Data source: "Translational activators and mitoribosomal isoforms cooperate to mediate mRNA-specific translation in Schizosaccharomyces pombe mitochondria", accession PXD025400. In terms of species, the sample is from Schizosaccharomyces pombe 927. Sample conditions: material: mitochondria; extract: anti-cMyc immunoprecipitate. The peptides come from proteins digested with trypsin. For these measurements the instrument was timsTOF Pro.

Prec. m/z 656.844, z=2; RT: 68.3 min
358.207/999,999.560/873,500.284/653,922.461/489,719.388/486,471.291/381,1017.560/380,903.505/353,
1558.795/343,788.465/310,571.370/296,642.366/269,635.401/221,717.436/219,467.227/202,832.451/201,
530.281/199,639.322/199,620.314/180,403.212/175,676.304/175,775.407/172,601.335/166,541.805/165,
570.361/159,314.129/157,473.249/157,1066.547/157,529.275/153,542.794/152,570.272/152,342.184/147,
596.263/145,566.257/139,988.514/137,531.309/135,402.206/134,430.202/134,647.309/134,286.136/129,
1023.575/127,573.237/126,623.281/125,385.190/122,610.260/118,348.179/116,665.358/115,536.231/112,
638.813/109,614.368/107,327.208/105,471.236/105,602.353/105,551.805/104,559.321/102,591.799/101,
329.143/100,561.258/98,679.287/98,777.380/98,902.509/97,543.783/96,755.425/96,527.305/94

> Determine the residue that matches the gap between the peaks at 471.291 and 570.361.
Gap: 99.070 | Match: valine (V) | Residue mass: 99.068

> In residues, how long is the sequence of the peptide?
13 residues.

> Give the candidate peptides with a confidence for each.
1. DPTPNAFVLPGGK (99%)

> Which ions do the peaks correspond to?
286.136 a(3)+ | 314.129 b(3)+ | 358.207 y(4)+ | 471.291 y(5)+ | 500.284 y(10)++ | 529.275 internal PNAFV | 541.805 y(11)-H2O++ | 570.361 y(6)+ | 596.263 b(6)+ | 717.436 y(7)+ | 788.465 y(8)+ | 902.509 y(9)+ | 999.560 y(10)+

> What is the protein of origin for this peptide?
Mitochondrial metalloendopeptidase OMA1 (oma1, Q9P7G4), residues 160 to 172.

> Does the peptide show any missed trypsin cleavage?
No site was missed.

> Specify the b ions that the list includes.
b3 and b6.